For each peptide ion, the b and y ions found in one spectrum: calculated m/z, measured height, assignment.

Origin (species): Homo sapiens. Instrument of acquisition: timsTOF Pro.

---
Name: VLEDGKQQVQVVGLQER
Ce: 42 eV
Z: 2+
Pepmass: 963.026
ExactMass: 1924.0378
peakList:
  - x: 304.1616
    relInt: 51
    ion: "y2"
  - x: 432.2201
    relInt: 93
    ion: "y3"
  - x: 457.2293
    relInt: 45
    ion: "b4"
  - x: 514.2507
    relInt: 48
    ion: "b5"
  - x: 545.3042
    relInt: 26
    ion: "y4"
  - x: 602.3256
    relInt: 100
    ion: "y5"
  - x: 642.3457
    relInt: 46
    ion: "b6"
  - x: 701.3940
    relInt: 73
    ion: "y6"
  - x: 770.4043
    relInt: 84
    ion: "b7"
  - x: 800.4625
    relInt: 57
    ion: "y7"
  - x: 898.4629
    relInt: 55
    ion: "b8"
  - x: 928.5211
    relInt: 43
    ion: "y8"
  - x: 997.5313
    relInt: 39
    ion: "b9"
  - x: 1027.5895
    relInt: 42
    ion: "y9"
  - x: 1125.5898
    relInt: 19
    ion: "b10"
  - x: 1155.6481
    relInt: 51
    ion: "y10"
  - x: 1224.6583
    relInt: 12
    ion: "b11"
  - x: 1283.7067
    relInt: 20
    ion: "y11"
  - x: 1323.7267
    relInt: 10
    ion: "b12"
  - x: 1380.7482
    relInt: 11
    ion: "b13"

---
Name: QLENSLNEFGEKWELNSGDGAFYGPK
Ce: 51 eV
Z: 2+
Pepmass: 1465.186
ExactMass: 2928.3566
peakList:
  - x: 464.2504
    relInt: 100
    ion: "y4"
  - x: 572.2675
    relInt: 21
    ion: "b5"
  - x: 739.3774
    relInt: 70
    ion: "y7"
  - x: 799.3945
    relInt: 23
    ion: "b7"
  - x: 1261.5696
    relInt: 23
    ion: "b11"

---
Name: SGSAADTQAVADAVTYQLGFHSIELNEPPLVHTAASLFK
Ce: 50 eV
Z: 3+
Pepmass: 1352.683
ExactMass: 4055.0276
peakList:
  - x: 374.1670
    relInt: 22
    ion: "b5"
  - x: 407.2653
    relInt: 24
    ion: "y3"
  - x: 489.1940
    relInt: 100
    ion: "b6"
  - x: 718.3002
    relInt: 66
    ion: "b8"
  - x: 762.4145
    relInt: 70
    ion: "y14^2+"
  - x: 789.3373
    relInt: 36
    ion: "b9"
  - x: 874.4781
    relInt: 12
    ion: "y8"
  - x: 888.4058
    relInt: 45
    ion: "b10"
  - x: 959.4429
    relInt: 22
    ion: "b11"
  - x: 1146.0505
    relInt: 54
    ion: "b23^2+"
  - x: 1154.1102
    relInt: 28
    ion: "y21^2+"
  - x: 1183.6833
    relInt: 27
    ion: "y11"
  - x: 1274.6815
    relInt: 54
    ion: "y23^2+"
  - x: 1345.6230
    relInt: 46
    ion: "b15"
  - x: 1356.2133
    relInt: 10
    ion: "y24^2+"
  - x: 1406.7371
    relInt: 36
    ion: "y25^2+"
  - x: 1584.8219
    relInt: 37
    ion: "y29^2+"

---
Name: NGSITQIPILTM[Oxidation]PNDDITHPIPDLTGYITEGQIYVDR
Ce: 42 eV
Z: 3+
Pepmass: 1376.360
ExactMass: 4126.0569
peakList:
  - x: 372.1878
    relInt: 26
    ion: "b4"
  - x: 389.2143
    relInt: 31
    ion: "y3"
  - x: 473.2354
    relInt: 20
    ion: "b5"
  - x: 601.2940
    relInt: 46
    ion: "b6"
  - x: 665.3617
    relInt: 6
    ion: "y5"
  - x: 714.3781
    relInt: 100
    ion: "b7"
  - x: 924.5149
    relInt: 21
    ion: "b9"
  - x: 1037.5990
    relInt: 26
    ion: "b10"
  - x: 1080.5320
    relInt: 24
    ion: "y9"
  - x: 1138.6466
    relInt: 7
    ion: "b11"
  - x: 1285.6820
    relInt: 13
    ion: "b12"
  - x: 1357.6890
    relInt: 36
    ion: "b25^2+"
  - x: 1382.7349
    relInt: 30
    ion: "b13"
  - x: 1421.6984
    relInt: 20
    ion: "y25^2+"

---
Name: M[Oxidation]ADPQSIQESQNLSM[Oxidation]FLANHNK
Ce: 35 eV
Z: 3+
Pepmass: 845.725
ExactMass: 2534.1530
peakList:
  - x: 219.0798
    relInt: 46
    ion: "b2"
  - x: 334.1067
    relInt: 100
    ion: "b3"
  - x: 398.2146
    relInt: 31
    ion: "y3"
  - x: 431.1595
    relInt: 20
    ion: "b4"
  - x: 512.2576
    relInt: 15
    ion: "y4"
  - x: 539.2609
    relInt: 61
    ion: "y9^2+"
  - x: 559.2181
    relInt: 7
    ion: "b5"
  - x: 583.2947
    relInt: 30
    ion: "y5"
  - x: 595.8030
    relInt: 32
    ion: "y10^2+"
  - x: 646.2501
    relInt: 27
    ion: "b6"
  - x: 652.8244
    relInt: 50
    ion: "y11^2+"
  - x: 696.3787
    relInt: 30
    ion: "y6"
  - x: 716.8537
    relInt: 35
    ion: "y12^2+"
  - x: 759.3342
    relInt: 53
    ion: "b7"
  - x: 760.3698
    relInt: 26
    ion: "y13^2+"
  - x: 824.8911
    relInt: 33
    ion: "y14^2+"
  - x: 843.4471
    relInt: 30
    ion: "y7"
  - x: 887.3928
    relInt: 30
    ion: "b8"
  - x: 888.9203
    relInt: 19
    ion: "y15^2+"
  - x: 945.4623
    relInt: 27
    ion: "y16^2+"
  - x: 988.9784
    relInt: 12
    ion: "y17^2+"
  - x: 990.4825
    relInt: 47
    ion: "y8"
  - x: 1053.0077
    relInt: 31
    ion: "y18^2+"
  - x: 1101.5341
    relInt: 72
    ion: "y19^2+"
  - x: 1159.0475
    relInt: 37
    ion: "y20^2+"
  - x: 1194.5660
    relInt: 46
    ion: "y21^2+"
  - x: 1304.6416
    relInt: 5
    ion: "y11"
  - x: 1519.7322
    relInt: 6
    ion: "y13"

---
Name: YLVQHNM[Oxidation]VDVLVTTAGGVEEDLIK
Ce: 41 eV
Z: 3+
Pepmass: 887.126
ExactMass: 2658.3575
peakList:
  - x: 260.1969
    relInt: 35
    ion: "y2"
  - x: 373.2809
    relInt: 33
    ion: "y3"
  - x: 376.2231
    relInt: 24
    ion: "b3"
  - x: 451.7131
    relInt: 50
    ion: "b7^2+"
  - x: 488.3079
    relInt: 21
    ion: "y4"
  - x: 558.7607
    relInt: 67
    ion: "b9^2+"
  - x: 566.2982
    relInt: 11
    ion: "y11^2+"
  - x: 608.2950
    relInt: 89
    ion: "b10^2+"
  - x: 617.3505
    relInt: 27
    ion: "y5"
  - x: 664.8370
    relInt: 100
    ion: "b11^2+"
  - x: 666.3563
    relInt: 23
    ion: "y13^2+"
  - x: 714.3712
    relInt: 28
    ion: "b12^2+"
  - x: 746.3931
    relInt: 45
    ion: "y6"
  - x: 845.4615
    relInt: 24
    ion: "y7"
  - x: 902.4829
    relInt: 30
    ion: "y8"
  - x: 959.5044
    relInt: 47
    ion: "y9"
  - x: 1001.4873
    relInt: 21
    ion: "b8"
  - x: 1030.5415
    relInt: 18
    ion: "y10"
  - x: 1116.5143
    relInt: 12
    ion: "b9"
  - x: 1131.5892
    relInt: 11
    ion: "y11"
  - x: 1215.5826
    relInt: 18
    ion: "b10"
  - x: 1232.6368
    relInt: 34
    ion: "y12"
  - x: 1328.6667
    relInt: 22
    ion: "b11"
  - x: 1331.7053
    relInt: 23
    ion: "y13"
  - x: 1427.7351
    relInt: 14
    ion: "b12"

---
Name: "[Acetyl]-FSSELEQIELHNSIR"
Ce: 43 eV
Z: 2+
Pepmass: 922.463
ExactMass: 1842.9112
peakList:
  - x: 277.1183
    relInt: 18
    ion: "b2"
  - x: 288.2030
    relInt: 61
    ion: "y2"
  - x: 375.2350
    relInt: 89
    ion: "y3"
  - x: 489.2780
    relInt: 68
    ion: "y4"
  - x: 493.1929
    relInt: 100
    ion: "b4"
  - x: 606.2770
    relInt: 52
    ion: "b5"
  - x: 626.3369
    relInt: 41
    ion: "y5"
  - x: 735.3196
    relInt: 25
    ion: "b6"
  - x: 739.4210
    relInt: 10
    ion: "y6"
  - x: 863.3781
    relInt: 68
    ion: "b7"
  - x: 868.4636
    relInt: 39
    ion: "y7"
  - x: 981.5476
    relInt: 43
    ion: "y8"
  - x: 1105.5048
    relInt: 62
    ion: "b9"
  - x: 1109.6062
    relInt: 42
    ion: "y9"
  - x: 1238.6488
    relInt: 11
    ion: "y10"
  - x: 1351.7328
    relInt: 11
    ion: "y11"

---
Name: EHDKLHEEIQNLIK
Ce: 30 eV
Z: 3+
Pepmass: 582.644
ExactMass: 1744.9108
peakList:
  - x: 244.1656
    relInt: 47
    ion: "y4^2+"
  - x: 260.1969
    relInt: 63
    ion: "y2"
  - x: 267.1088
    relInt: 33
    ion: "b2"
  - x: 373.2809
    relInt: 33
    ion: "y3"
  - x: 380.6905
    relInt: 74
    ion: "b6^2+"
  - x: 382.1357
    relInt: 65
    ion: "b3"
  - x: 487.3239
    relInt: 21
    ion: "y4"
  - x: 510.2307
    relInt: 57
    ion: "b4"
  - x: 562.3090
    relInt: 29
    ion: "y9^2+"
  - x: 566.2751
    relInt: 26
    ion: "b9^2+"
  - x: 615.3824
    relInt: 62
    ion: "y5"
  - x: 623.3148
    relInt: 52
    ion: "b5"
  - x: 630.3044
    relInt: 100
    ion: "b10^2+"
  - x: 687.3259
    relInt: 82
    ion: "b11^2+"
  - x: 728.4665
    relInt: 88
    ion: "y6"
  - x: 740.4119
    relInt: 42
    ion: "y12^2+"
  - x: 760.3737
    relInt: 24
    ion: "b6"
  - x: 857.5091
    relInt: 70
    ion: "y7"
  - x: 889.4163
    relInt: 22
    ion: "b7"

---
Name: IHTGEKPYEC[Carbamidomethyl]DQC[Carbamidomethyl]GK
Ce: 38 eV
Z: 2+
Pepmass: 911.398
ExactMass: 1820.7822
peakList:
  - x: 251.1503
    relInt: 45
    ion: "b2"
  - x: 352.1979
    relInt: 85
    ion: "b3"
  - x: 364.1649
    relInt: 100
    ion: "y3"
  - x: 538.2620
    relInt: 88
    ion: "b5"
  - x: 666.3569
    relInt: 32
    ion: "b6"
  - x: 767.2811
    relInt: 76
    ion: "y6"
  - x: 1055.5156
    relInt: 15
    ion: "b9"
  - x: 1156.4398
    relInt: 17
    ion: "y9"
  - x: 1215.5463
    relInt: 71
    ion: "b10"
  - x: 1284.5348
    relInt: 38
    ion: "y10"
  - x: 1571.6465
    relInt: 33
    ion: "y13"

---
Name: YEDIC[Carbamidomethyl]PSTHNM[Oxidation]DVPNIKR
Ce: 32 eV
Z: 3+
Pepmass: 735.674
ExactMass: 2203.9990
peakList:
  - x: 314.2005
    relInt: 92
    ion: "y5^2+"
  - x: 408.1401
    relInt: 52
    ion: "b3"
  - x: 521.2242
    relInt: 19
    ion: "b4"
  - x: 530.3409
    relInt: 31
    ion: "y4"
  - x: 620.3168
    relInt: 45
    ion: "y10^2+"
  - x: 627.3937
    relInt: 43
    ion: "y5"
  - x: 681.2549
    relInt: 42
    ion: "b5"
  - x: 714.3566
    relInt: 65
    ion: "y12^2+"
  - x: 726.4621
    relInt: 19
    ion: "y6"
  - x: 762.8830
    relInt: 100
    ion: "y13^2+"
  - x: 842.8983
    relInt: 43
    ion: "y14^2+"
  - x: 899.4404
    relInt: 50
    ion: "y15^2+"
  - x: 956.9539
    relInt: 36
    ion: "y16^2+"
  - x: 966.3873
    relInt: 47
    ion: "b8"
  - x: 1021.4752
    relInt: 45
    ion: "y17^2+"

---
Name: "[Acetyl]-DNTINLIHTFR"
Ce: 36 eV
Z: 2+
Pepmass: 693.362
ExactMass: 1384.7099
peakList:
  - x: 272.0877
    relInt: 27
    ion: "b2"
  - x: 322.1874
    relInt: 32
    ion: "y2"
  - x: 373.1354
    relInt: 41
    ion: "b3"
  - x: 423.2350
    relInt: 28
    ion: "y3"
  - x: 486.2195
    relInt: 37
    ion: "b4"
  - x: 560.2939
    relInt: 100
    ion: "y4"
  - x: 600.2624
    relInt: 7
    ion: "b5"
  - x: 673.3780
    relInt: 86
    ion: "y5"
  - x: 713.3464
    relInt: 23
    ion: "b6"
  - x: 786.4621
    relInt: 29
    ion: "y6"
  - x: 826.4305
    relInt: 28
    ion: "b7"
  - x: 900.5050
    relInt: 91
    ion: "y7"
  - x: 1013.5891
    relInt: 49
    ion: "y8"
  - x: 1114.6367
    relInt: 45
    ion: "y9"

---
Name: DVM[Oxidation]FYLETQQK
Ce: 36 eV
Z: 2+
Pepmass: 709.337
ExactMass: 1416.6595
peakList:
  - x: 215.1026
    relInt: 45
    ion: "b2"
  - x: 275.1714
    relInt: 47
    ion: "y2"
  - x: 362.1380
    relInt: 53
    ion: "b3"
  - x: 403.2299
    relInt: 30
    ion: "y3"
  - x: 504.2776
    relInt: 22
    ion: "y4"
  - x: 509.2065
    relInt: 18
    ion: "b4"
  - x: 633.3203
    relInt: 67
    ion: "y5"
  - x: 672.2698
    relInt: 30
    ion: "b5"
  - x: 746.4043
    relInt: 100
    ion: "y6"
  - x: 785.3538
    relInt: 32
    ion: "b6"
  - x: 909.4677
    relInt: 60
    ion: "y7"
  - x: 914.3964
    relInt: 12
    ion: "b7"
  - x: 1056.5360
    relInt: 35
    ion: "y8"
  - x: 1203.5714
    relInt: 26
    ion: "y9"
  - x: 1271.5613
    relInt: 22
    ion: "b10"

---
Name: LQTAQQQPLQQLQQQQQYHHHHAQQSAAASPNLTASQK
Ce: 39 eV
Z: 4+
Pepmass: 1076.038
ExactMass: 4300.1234
peakList:
  - x: 242.1499
    relInt: 63
    ion: "b2"
  - x: 343.1976
    relInt: 100
    ion: "b3"
  - x: 414.2347
    relInt: 62
    ion: "b4"
  - x: 534.2882
    relInt: 66
    ion: "y5"
  - x: 542.2933
    relInt: 66
    ion: "b5"
  - x: 544.2908
    relInt: 81
    ion: "y11^2+"
  - x: 670.3519
    relInt: 55
    ion: "b6"
  - x: 798.4105
    relInt: 78
    ion: "b7"
  - x: 855.4319
    relInt: 65
    ion: "y17^2+"
  - x: 858.4680
    relInt: 74
    ion: "y8"
  - x: 945.5000
    relInt: 35
    ion: "y9"
  - x: 1061.0203
    relInt: 34
    ion: "y20^2+"
  - x: 1087.5742
    relInt: 31
    ion: "y11"
  - x: 1270.6105
    relInt: 46
    ion: "y23^2+"
  - x: 1296.6444
    relInt: 54
    ion: "b21^2+"
  - x: 1398.6691
    relInt: 85
    ion: "y25^2+"

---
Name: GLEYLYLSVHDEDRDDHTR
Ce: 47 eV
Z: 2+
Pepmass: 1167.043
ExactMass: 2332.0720
peakList:
  - x: 413.2256
    relInt: 65
    ion: "y3"
  - x: 528.2525
    relInt: 81
    ion: "y4"
  - x: 799.3806
    relInt: 34
    ion: "y6"
  - x: 914.4075
    relInt: 100
    ion: "y7"
  - x: 1043.4501
    relInt: 59
    ion: "y8"